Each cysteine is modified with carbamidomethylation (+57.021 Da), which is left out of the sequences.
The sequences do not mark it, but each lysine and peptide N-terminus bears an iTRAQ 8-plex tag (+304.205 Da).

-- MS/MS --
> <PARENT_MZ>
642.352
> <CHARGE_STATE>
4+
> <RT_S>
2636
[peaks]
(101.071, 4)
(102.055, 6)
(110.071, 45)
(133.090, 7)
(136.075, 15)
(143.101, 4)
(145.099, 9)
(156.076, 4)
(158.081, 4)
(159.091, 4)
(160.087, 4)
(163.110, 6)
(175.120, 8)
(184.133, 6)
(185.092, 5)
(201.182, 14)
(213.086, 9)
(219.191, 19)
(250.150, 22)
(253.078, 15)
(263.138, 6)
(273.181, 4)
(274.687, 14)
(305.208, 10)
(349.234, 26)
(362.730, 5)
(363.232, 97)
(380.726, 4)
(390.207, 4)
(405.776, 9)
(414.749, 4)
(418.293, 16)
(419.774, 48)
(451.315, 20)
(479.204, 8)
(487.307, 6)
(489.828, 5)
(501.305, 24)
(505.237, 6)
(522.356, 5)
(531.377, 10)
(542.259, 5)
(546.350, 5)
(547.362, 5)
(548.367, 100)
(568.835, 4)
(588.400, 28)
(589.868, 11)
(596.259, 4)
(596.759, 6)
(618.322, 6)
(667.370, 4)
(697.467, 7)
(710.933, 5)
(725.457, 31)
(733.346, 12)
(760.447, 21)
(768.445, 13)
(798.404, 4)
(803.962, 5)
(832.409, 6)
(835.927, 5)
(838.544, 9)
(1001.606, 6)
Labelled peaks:
immonium Q: 101.071
immonium E: 102.055
y1: 175.120
y3: 390.207
b3++: 489.828
y4: 505.237
b5++: 589.868
y5: 618.322
b7++: 710.933
y6: 733.346
b8++: 768.445
b9++: 803.962
y7: 832.409
Match: KLQAELEDAQVDIDTNR, 90%
Modified residues: only the fixed ones; Formula: C95[13C]14H184N30[15N]2O38; Calculated monoisotopic mass: 2565.3860 Da; Share of listed intensity explained: 11%; Bonds covered: 11 of 16; Protein: Putative myosin heavy chain, non-muscle-like (C7M84_023302, A0A3R7MQU7); Location: 953-969; Organism: Penaeus vannamei; Measured neutral mass: 2565.379 Da; Order taken from the database: K1-Q3, A4-E5, L6-E7, T15-N16

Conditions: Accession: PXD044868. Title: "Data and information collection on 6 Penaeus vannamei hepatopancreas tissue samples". The specimen is from Penaeus vannamei. Conditions of this sample: material: hepatopancreas; treatment: white spot syndrome virus infection; time: 12 h post infection. The protease used was trypsin. Acquisition was done on Q Exactive HF.